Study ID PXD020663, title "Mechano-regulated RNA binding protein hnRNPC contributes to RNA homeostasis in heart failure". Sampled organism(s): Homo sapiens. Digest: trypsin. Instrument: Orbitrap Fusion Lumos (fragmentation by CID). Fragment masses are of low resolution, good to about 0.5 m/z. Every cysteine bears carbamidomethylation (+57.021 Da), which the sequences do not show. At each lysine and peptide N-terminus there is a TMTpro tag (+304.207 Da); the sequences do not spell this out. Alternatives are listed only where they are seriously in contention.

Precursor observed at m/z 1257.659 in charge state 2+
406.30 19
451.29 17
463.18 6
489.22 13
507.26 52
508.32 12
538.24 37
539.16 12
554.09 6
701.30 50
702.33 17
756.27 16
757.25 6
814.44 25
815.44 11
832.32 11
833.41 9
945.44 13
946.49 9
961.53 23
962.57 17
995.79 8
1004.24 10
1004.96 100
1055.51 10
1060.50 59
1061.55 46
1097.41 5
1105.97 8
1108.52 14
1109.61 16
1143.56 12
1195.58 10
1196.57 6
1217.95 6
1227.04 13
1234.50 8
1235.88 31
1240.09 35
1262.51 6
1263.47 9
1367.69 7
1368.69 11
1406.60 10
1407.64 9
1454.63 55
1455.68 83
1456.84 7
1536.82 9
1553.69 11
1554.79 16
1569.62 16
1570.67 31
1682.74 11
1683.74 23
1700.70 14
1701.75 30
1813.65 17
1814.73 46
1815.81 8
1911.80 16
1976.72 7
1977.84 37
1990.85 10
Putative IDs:
1) TTPPMLDSDGSFFLYSK [secure, 99%]
Mods: only the fixed ones
Monoisotopic mass: 2513.3009 Da
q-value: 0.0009
Precursor neutral mass: 2513.303 Da
Stretches of unproven order: P3-M5, L14-Y15
Ion assignments:
  1004.96 y15++
  1060.50 b7+
  1454.63 y10+
  507.26 b2+
  701.30 y3+ or b4+
  1061.55 b7+ isotope
  538.24 y2+
  814.44 y4+
  961.53 y5+
  406.30 b1+
  1813.65 y13+ or b14+
  451.29 y1+
  962.57 y5+ isotope
  1569.62 y11+
  1700.70 b13+
  1108.52 y6+
  489.22 b2-H2O+
  945.44 b6+
  539.16 y2+ isotope
  508.32 b2+ isotope
  832.32 b5+
  1553.69 b12+
  815.44 y4+ isotope
  1682.74 y12+
  1195.58 y7+
  1406.60 b11+
  1990.85 y15-NH3+
  946.49 b6+ isotope
  1407.64 b11+ isotope
  1976.72 b15+
  1367.69 y9+
  1262.51 b9+
  1196.57 y7+ isotope